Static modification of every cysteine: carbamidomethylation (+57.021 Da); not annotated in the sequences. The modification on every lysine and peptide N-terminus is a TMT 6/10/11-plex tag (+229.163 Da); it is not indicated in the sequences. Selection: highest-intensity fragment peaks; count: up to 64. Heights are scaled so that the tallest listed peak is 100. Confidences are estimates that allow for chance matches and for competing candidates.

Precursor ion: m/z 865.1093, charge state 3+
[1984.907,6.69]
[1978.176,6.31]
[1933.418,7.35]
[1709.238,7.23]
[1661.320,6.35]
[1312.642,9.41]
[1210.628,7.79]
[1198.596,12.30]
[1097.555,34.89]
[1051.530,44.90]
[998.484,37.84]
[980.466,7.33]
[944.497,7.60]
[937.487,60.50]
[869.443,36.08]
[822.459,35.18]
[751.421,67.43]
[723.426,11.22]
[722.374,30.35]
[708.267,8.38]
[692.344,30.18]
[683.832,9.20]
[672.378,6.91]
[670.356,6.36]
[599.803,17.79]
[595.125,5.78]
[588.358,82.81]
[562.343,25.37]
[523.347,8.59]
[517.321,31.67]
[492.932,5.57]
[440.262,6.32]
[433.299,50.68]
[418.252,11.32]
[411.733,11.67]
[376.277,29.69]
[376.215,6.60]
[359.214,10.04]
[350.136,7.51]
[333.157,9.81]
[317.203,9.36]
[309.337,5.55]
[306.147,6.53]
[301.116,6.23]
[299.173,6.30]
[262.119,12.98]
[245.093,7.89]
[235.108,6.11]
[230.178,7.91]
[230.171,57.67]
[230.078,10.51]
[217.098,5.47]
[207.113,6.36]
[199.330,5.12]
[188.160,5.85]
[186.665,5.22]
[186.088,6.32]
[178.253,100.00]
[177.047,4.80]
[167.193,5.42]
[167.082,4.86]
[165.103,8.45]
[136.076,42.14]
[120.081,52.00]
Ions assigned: y1 376.277, y2 433.299, y3 562.343, y4 722.374, y5 869.443, y6 998.484, y7 1097.555, y8 1210.628, b1 317.203, b2 418.252, b3 517.321, b4 588.358, b5 751.421, b6 822.459, b7 937.487, b8 1051.530, b9 1198.596, b10 1312.642, y6-18 980.466, a5 723.426, int. NA 186.088, int. AY-28 207.113, int. DN 230.078, int. AY 235.108, int. NF 262.119, int. NAI 299.173, int. ADN 301.116, int. AYA 306.147, int. FNA 333.157, int. YAD 350.136, immonium F 120.081, immonium Y 136.076, intact tag 230.171
Ranked matches:
1. STVAYADNFNAIVEFCEGK [99%]
Calculated mass: 2592.2936 Da | Matched intensity: 72% | Bond coverage: 18 of 18 | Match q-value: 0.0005 | Protein: Uncharacterized protein (Dhaf_3720, B8FRH6) | Position in protein: 120-138 | Precursor neutral mass: 2592.306 Da

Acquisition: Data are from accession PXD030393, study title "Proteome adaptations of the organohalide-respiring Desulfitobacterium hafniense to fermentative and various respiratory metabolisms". In terms of species, the sample is from Desulfitobacterium hafniense DCB-2. The sample: strain: DCB-2; material: cells; extract: OFF-Gel peptide fraction; fraction: 01. Protease: trypsin. Measured on Orbitrap Fusion Lumos (HCD).